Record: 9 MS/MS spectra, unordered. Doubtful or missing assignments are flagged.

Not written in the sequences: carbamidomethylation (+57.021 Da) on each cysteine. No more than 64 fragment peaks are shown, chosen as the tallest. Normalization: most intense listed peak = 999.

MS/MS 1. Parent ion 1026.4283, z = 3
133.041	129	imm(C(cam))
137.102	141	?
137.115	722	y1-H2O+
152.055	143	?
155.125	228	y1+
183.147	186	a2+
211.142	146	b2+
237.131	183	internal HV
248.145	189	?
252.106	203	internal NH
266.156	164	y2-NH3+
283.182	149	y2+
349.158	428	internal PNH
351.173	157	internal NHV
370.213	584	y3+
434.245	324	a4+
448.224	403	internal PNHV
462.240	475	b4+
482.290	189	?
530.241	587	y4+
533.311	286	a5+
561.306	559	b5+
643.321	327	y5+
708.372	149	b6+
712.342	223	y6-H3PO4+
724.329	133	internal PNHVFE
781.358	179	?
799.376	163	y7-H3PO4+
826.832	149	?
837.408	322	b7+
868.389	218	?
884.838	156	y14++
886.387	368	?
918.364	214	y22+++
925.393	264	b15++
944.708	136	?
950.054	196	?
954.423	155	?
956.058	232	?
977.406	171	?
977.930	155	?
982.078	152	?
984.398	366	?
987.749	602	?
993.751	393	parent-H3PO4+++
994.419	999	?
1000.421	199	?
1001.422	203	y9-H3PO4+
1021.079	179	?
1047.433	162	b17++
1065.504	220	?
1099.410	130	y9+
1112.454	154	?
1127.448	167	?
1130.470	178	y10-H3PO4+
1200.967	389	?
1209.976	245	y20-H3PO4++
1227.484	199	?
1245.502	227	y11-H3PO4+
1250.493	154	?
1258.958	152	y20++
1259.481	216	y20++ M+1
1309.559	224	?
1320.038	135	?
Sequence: IPNHVFEIDEDCEK(+8.01)DEDSSS(+79.97)LCSQK(+8.01)
ID confidence: highly likely, 85%
Not ruled out: IPNHVFEIDEDCEK(+8.01)DEDSS(+79.97)SLCSQK(+8.01), less likely, 10%

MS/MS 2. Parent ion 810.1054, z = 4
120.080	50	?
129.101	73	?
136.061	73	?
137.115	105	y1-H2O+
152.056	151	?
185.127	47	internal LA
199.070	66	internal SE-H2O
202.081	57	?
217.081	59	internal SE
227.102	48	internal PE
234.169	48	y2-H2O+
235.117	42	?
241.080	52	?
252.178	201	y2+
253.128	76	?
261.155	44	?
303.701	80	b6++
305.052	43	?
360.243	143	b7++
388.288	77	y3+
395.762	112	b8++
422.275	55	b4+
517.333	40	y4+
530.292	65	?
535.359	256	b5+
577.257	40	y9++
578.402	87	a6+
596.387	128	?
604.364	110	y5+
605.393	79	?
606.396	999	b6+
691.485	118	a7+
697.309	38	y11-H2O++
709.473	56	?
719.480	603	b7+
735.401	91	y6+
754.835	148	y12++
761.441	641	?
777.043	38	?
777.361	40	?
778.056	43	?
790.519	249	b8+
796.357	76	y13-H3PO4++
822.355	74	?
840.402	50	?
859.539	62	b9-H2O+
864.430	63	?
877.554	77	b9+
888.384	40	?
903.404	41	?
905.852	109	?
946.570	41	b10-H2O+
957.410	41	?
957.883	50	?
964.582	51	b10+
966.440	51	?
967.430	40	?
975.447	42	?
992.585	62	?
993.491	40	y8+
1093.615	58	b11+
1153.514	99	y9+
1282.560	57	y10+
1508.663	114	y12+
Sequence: R(+10.01)LAALALASSENS(+79.97)SST(+79.97)PEECEEMSEK(+8.01)PK(+8.01)
ID confidence: less likely, 30%
Not ruled out: R(+10.01)LAALALASSENSS(+79.97)ST(+79.97)PEECEEMSEK(+8.01)PK(+8.01), less likely, 25%; R(+10.01)LAALALASSENSSS(+79.97)T(+79.97)PEECEEMSEK(+8.01)PK(+8.01), less likely, 25%; R(+10.01)LAALALASSENS(+79.97)S(+79.97)STPEECEEMSEK(+8.01)PK(+8.01), less likely, 5%; anything else, less likely, 15%

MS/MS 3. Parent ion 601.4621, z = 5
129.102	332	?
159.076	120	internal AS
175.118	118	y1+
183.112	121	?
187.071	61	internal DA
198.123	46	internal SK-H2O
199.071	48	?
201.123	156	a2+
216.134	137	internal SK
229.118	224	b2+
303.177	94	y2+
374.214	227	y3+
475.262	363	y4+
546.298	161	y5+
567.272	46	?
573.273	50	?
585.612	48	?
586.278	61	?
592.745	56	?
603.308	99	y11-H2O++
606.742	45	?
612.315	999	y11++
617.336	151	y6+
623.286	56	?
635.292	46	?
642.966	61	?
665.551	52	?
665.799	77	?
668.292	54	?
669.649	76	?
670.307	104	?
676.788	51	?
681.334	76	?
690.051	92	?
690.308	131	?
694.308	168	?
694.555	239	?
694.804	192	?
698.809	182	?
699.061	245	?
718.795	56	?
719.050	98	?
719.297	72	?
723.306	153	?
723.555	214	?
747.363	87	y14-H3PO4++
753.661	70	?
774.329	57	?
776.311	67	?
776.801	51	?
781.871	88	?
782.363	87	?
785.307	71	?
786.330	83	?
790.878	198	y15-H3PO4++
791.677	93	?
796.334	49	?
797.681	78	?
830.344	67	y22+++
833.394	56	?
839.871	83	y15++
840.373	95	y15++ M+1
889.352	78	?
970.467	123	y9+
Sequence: IDASKNEEDEGHSNSS(+79.97)PRHSEAATAQR
ID confidence: highly likely, 90%
Not ruled out: IDASKNEEDEGHSNS(+79.97)SPRHSEAATAQR, less likely, 5%

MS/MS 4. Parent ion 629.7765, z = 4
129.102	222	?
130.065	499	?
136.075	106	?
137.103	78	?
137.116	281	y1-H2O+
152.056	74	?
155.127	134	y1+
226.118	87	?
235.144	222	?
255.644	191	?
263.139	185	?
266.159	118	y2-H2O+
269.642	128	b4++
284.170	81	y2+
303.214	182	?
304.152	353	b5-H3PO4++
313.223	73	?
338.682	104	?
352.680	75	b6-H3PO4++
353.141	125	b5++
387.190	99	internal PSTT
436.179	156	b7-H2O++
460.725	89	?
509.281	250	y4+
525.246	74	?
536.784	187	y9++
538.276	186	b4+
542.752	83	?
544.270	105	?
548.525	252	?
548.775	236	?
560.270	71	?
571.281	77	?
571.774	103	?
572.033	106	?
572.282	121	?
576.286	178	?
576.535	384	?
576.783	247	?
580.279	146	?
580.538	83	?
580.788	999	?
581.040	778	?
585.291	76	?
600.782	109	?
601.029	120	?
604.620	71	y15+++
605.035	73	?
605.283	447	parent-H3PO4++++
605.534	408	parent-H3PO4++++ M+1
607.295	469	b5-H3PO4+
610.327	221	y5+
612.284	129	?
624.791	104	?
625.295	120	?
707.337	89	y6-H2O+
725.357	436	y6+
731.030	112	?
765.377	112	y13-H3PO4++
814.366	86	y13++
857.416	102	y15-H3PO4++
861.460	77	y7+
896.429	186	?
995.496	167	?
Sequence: SR(+10.01)FHS(+79.97)PSTTWS(+79.97)PNK(+8.01)DTPQEK(+8.01)
ID confidence: more likely than not, 70%
Not ruled out: SR(+10.01)FHS(+79.97)PS(+79.97)TTWSPNK(+8.01)DTPQEK(+8.01), less likely, 10%; SR(+10.01)FHS(+79.97)PSTT(+79.97)WSPNK(+8.01)DTPQEK(+8.01), less likely, 10%; SR(+10.01)FHS(+79.97)PST(+79.97)TWSPNK(+8.01)DTPQEK(+8.01), less likely, 5%

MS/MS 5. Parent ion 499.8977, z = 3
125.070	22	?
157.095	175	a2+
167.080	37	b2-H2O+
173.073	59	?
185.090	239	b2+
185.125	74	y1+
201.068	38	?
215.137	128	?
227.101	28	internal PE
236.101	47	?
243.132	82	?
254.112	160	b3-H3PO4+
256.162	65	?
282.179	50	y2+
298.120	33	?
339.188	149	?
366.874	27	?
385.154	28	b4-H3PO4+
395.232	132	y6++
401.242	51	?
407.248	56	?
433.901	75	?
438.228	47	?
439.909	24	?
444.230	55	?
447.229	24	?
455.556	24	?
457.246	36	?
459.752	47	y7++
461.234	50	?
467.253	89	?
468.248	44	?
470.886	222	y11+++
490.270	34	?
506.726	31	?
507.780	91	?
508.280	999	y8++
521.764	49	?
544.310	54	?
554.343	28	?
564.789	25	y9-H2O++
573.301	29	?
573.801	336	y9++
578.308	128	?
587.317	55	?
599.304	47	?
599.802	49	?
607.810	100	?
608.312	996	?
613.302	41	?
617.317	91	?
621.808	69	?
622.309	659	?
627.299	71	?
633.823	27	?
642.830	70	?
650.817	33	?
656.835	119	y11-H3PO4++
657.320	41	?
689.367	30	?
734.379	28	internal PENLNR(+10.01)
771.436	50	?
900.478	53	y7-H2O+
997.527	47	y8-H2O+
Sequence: SPS(+79.97)MPENLNR(+10.01)PR(+10.01)
ID confidence: highly likely, 95%

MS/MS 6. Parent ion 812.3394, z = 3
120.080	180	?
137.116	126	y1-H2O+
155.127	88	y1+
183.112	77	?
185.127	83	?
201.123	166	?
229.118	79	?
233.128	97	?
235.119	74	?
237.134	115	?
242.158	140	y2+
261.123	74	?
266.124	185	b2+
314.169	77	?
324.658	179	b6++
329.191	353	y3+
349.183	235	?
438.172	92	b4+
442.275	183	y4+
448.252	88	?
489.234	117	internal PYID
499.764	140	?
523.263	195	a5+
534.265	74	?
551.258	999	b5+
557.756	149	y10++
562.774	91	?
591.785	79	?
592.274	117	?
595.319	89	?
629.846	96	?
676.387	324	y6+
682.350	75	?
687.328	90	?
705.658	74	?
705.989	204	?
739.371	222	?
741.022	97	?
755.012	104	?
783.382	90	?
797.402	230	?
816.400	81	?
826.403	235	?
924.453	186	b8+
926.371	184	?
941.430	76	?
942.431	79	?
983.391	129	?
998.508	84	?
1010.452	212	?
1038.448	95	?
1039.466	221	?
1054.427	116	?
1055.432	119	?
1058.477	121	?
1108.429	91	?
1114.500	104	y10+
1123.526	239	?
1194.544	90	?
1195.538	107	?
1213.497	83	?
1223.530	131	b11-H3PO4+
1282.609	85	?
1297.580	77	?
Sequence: HQDGLPYIDDS(+79.97)PSSS(+79.97)PHLSSK(+8.01)
ID confidence: about even, 60%
Not ruled out: HQDGLPYIDDS(+79.97)PSS(+79.97)SPHLSSK(+8.01), less likely, 20%; HQDGLPYIDDS(+79.97)PS(+79.97)SSPHLSSK(+8.01), less likely, 15%

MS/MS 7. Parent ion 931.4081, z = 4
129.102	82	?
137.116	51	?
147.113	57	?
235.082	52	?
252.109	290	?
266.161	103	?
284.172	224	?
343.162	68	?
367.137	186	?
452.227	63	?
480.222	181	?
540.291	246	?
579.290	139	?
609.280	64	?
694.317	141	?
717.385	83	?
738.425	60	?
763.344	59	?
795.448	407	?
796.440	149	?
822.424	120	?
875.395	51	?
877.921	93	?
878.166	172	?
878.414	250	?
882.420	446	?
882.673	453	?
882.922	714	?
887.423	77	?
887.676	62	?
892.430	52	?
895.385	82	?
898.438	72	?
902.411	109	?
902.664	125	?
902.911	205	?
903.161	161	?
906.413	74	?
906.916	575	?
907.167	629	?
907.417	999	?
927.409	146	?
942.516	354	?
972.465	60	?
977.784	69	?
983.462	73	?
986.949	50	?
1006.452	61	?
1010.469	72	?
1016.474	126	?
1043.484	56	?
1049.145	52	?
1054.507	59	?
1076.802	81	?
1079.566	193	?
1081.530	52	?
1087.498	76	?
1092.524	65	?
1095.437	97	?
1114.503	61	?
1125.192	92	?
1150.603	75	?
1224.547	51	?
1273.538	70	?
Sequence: no peptide assigned

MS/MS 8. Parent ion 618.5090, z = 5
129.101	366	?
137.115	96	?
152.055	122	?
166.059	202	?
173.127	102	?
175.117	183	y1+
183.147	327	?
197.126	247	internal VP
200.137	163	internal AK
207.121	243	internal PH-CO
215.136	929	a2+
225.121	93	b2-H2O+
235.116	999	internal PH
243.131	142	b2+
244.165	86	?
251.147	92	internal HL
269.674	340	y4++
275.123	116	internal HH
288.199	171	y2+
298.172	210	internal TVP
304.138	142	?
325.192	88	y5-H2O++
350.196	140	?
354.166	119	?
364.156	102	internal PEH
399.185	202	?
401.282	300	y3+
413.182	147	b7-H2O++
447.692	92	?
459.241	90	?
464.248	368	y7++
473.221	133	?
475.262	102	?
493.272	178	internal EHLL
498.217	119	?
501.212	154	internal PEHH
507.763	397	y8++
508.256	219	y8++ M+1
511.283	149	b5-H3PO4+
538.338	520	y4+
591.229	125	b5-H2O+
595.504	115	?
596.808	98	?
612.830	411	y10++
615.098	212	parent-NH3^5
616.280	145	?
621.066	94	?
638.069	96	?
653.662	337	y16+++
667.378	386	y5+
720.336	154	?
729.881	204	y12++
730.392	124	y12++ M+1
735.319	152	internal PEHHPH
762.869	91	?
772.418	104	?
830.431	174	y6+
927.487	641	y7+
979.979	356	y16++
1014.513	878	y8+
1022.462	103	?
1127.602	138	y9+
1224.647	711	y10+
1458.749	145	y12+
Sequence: EIAKS(+79.97)PHSTVPEHHPHPISPYEHLLR
ID confidence: highly likely, 85%
Not ruled out: EIAKSPHS(+79.97)TVPEHHPHPISPYEHLLR, less likely, 10%

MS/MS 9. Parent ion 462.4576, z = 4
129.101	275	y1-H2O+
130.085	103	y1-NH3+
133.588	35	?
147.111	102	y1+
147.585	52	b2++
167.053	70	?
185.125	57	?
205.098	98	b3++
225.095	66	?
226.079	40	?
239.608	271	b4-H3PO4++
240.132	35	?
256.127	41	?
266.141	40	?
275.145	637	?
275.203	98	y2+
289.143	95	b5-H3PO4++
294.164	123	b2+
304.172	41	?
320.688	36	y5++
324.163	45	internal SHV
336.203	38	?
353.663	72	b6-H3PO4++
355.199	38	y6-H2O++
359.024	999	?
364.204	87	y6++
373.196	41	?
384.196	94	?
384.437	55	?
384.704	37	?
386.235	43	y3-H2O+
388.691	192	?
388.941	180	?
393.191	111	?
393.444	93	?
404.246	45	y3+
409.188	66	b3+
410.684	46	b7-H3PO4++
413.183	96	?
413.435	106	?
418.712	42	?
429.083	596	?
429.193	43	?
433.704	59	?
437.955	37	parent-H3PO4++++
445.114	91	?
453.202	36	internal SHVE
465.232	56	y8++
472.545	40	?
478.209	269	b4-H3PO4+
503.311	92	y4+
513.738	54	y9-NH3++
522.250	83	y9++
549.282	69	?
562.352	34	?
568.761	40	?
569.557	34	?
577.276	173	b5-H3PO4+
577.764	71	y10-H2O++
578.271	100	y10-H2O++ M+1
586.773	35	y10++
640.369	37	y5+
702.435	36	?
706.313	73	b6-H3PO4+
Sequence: RHDS(+79.97)VENSDSHVEKK
ID confidence: almost certain, 99%

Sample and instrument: Taxonomy: Homo sapiens. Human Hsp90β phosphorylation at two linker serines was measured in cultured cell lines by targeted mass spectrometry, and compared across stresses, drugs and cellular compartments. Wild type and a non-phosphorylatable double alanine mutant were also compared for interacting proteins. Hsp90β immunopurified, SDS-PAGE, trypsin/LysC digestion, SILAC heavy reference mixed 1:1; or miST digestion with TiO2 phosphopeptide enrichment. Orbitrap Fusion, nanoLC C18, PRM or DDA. Data were collected on Orbitrap Fusion.